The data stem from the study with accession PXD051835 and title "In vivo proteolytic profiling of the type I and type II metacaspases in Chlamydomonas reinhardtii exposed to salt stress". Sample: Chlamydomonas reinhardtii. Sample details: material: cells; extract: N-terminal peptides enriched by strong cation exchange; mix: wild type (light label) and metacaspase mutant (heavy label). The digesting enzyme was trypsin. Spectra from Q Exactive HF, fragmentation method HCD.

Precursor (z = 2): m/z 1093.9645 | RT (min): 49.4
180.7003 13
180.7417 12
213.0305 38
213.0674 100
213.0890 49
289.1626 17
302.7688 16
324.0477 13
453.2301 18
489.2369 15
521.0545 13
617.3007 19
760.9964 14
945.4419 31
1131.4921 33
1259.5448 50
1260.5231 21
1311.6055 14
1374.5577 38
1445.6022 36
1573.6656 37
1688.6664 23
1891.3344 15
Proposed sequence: GGADGAANGAADGAGEGAAEGAAEGGR 90%
PTMs: none
Chemical formula: C83H131N31O39
Calculated monoisotopic mass: 2185.9220 Da
Matched intensity: 43%
Backbone bonds with an ion: 9 of 26
Protein match: DNA/RNA-binding protein Alba-like domain-containing protein (CHLRE_09g409500v5, A0A2K3DFH7)
Position in protein: 224-250
Protein's organism: Chlamydomonas reinhardtii
Precursor neutral mass: 2185.914 Da
Order not shown by the fragments: G1-N8, G9-A10, G13-A14, G15-E16, G17-E20, G21-A22, A23-E24, G25-R27
Peak annotations:
180.7003 13 ?
180.7417 12 ?
213.0305 38 ?
213.0674 100 ?
213.0890 49 ?
289.1626 17 y3
302.7688 16 ?
324.0477 13 ?
453.2301 18 ?
489.2369 15 y5
521.0545 13 ?
617.3007 19 y7
760.9964 14 ?
945.4419 31 y11
1131.4921 33 y13
1259.5448 50 y15
1260.5231 21 ?
1311.6055 14 ?
1374.5577 38 y16
1445.6022 36 y17
1573.6656 37 y19
1688.6664 23 ?
1891.3344 15 ?